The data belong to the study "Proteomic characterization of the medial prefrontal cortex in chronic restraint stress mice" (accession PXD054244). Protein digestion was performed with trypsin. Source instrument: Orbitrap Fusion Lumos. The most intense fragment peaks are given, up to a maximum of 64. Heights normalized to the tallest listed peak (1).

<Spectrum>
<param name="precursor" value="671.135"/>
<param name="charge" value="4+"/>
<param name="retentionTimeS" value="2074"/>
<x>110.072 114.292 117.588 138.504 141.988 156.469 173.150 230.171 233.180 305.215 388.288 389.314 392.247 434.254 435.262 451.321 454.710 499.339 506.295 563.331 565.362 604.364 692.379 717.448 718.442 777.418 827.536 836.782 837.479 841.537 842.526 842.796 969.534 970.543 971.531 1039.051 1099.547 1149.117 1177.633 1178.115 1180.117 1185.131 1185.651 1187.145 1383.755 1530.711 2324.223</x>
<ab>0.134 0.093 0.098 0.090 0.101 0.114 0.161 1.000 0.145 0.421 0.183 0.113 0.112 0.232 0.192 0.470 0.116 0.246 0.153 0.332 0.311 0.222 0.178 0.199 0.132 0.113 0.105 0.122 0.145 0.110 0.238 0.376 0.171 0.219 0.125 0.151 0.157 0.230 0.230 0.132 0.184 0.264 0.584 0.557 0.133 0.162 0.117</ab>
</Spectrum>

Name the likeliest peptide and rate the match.
[TMTpro]-SK[TMTpro]WDEEWDK[TMTpro]NK[TMTpro] [confident, 99%]

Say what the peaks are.
tag ion 305.215, b1 392.247, y1 451.321, y3^2+ 499.339, b4^2+ 563.331, y2 565.362, b6^2+ 692.379, b6 1383.755

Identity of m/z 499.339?
What appears at m/z 499.339 is y3^2+, namely the last 3 residues (KNK), charge 2+.

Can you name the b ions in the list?
b1, b4 and b6.

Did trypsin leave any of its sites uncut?
Number missed: 2, directly after K2 and K9.